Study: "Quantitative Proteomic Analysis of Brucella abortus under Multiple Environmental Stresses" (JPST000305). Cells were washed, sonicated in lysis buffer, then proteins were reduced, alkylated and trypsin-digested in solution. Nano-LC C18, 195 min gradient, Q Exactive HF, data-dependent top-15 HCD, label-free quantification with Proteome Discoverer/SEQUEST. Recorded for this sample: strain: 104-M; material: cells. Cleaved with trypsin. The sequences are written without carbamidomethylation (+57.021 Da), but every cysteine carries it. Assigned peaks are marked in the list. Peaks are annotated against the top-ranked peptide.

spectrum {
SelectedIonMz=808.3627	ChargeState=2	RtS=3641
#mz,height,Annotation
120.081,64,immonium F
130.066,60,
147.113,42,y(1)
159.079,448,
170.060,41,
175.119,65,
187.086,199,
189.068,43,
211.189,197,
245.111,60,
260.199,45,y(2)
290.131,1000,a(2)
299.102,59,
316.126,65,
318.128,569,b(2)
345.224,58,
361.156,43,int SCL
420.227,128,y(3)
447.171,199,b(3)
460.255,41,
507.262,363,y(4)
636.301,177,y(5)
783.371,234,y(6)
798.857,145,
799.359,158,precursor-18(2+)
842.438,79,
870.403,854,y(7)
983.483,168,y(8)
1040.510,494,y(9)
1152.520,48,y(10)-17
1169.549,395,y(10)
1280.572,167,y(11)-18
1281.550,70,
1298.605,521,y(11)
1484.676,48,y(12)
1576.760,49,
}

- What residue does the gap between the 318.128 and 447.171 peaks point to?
  Observed difference: 129.043. Matching residue: glutamate (E). Residue mass: 129.043.

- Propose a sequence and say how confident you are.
  MWEEGISFESCLK [99%]

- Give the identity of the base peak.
  m/z 290.131, ion a(2), the first 2 residues (MW), charge 1+, minus CO.

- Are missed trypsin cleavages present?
  No site was missed.

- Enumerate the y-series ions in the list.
  y1, y2, y3, y4, y5, y6, y7, y8, y9, y10, y11 and y12.